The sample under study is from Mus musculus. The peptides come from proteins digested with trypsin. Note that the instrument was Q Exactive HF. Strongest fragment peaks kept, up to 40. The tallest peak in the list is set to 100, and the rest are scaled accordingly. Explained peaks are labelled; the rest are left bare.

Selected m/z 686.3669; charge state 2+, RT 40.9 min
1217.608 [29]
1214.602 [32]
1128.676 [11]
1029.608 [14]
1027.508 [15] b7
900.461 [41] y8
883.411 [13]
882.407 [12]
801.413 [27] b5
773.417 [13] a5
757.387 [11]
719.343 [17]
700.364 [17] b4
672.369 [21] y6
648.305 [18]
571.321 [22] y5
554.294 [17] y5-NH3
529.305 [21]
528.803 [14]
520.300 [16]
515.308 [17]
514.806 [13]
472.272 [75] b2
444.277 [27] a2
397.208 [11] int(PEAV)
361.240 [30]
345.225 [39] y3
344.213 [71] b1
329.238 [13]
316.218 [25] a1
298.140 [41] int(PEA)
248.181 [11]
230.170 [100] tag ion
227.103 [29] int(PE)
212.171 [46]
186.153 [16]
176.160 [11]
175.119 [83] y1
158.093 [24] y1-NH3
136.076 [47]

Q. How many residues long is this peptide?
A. Residue count: 10.

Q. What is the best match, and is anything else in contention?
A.
* [+229.1629]-NQPMTPEAVR	0.99

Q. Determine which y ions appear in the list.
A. y1, y3, y5, y6 and y8.